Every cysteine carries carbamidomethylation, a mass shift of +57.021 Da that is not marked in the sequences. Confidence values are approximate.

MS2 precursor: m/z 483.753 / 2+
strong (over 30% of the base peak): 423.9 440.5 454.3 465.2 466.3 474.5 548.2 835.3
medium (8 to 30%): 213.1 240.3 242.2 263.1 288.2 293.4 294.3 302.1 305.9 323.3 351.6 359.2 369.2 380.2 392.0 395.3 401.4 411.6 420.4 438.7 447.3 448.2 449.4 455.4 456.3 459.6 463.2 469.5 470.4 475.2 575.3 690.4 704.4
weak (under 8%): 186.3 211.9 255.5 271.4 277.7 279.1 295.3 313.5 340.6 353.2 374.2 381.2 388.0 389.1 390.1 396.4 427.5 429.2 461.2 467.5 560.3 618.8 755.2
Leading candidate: LQSFVEML
Confidence: 85%
Molecular formula: C44H71N9O13S
Calculated mass: 965.4892 Da
Share of listed intensity explained: 14%
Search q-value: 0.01
From protein: R-phenyllactate dehydratase beta subunit (fldC, A0A136WEH2)
Protein positions: 367-374
Taxon: Anaerotignum neopropionicum
Observed mass: 965.491 Da
Residues whose order the peaks leave open: L1-Q2, S3-V5
Fragment matches:
- b2, 242.2
- y2, 263.1
- y3-H2O, 374.2
- y3, 392.0
- prec-H2O^2, 474.5
- b5, 575.3
- b6, 704.4
- b7, 835.3

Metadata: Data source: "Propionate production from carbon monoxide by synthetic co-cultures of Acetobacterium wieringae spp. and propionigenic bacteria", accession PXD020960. Species in the dataset: Acetobacterium wieringae and Anaerotignum neopropionicum DSM 3847. The sample: strain: Acetobacterium wieringae strain JM + Anaerotignum neopropionicum DSM 3847; material: cell pellet; treatment: carbon monoxide with 20 mM acetate; medium: basal medium with 1 mM formate, 0.1 g/L yeast extract, 20 mM acetate, CO/N2/CO2 (50:30:20) headspace; time: day 15; extract: SDS lysate, in-gel trypsin digest; fraction: gel slice 2. The protease here was trypsin. Peptides were fragmented with CID and the spectra were recorded on LTQ Orbitrap. Fragment tolerance: 0.5 m/z.